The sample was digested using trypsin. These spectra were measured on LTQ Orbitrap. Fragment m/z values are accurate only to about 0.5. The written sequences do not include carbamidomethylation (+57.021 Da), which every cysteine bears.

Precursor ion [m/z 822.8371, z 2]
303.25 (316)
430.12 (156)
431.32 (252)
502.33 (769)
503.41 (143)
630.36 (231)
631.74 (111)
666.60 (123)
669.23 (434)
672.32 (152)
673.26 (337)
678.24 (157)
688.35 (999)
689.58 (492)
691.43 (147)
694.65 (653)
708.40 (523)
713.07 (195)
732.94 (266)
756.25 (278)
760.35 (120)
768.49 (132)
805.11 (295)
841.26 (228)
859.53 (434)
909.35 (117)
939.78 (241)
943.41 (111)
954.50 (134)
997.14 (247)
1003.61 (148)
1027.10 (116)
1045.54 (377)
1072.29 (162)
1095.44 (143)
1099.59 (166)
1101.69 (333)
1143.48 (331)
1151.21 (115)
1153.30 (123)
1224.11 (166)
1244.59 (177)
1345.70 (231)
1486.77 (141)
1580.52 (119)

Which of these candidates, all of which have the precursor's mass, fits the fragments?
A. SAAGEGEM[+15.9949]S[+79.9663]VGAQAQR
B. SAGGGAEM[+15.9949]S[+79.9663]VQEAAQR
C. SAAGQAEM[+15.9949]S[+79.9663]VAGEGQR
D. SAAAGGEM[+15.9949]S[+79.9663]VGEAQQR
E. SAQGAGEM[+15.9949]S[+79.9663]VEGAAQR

It's D: SAAAGGEM[+15.9949]S[+79.9663]VGEAQQR. Matches (b and y ions) = 7 for A, 4 for B, 4 for C, 12 for D and 5 for E.

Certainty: 99%
What each peak is: 303.25 is y2, 431.32 is y3, 502.33 is y4, 688.35 is y6, 954.50 is y8, 1101.69 is y9, 708.40 is y13++, 1486.77 is y14, 691.43 is b8, 1143.48 is b12, 1003.61 is y9-H3PO4, 760.35 is b9-H3PO4, 859.53 is b10-H3PO4, 1045.54 is b12-H3PO4, 1244.59 is b14-H3PO4, 673.26 is y12++ or b8-H2O, 503.41 is y4 M+1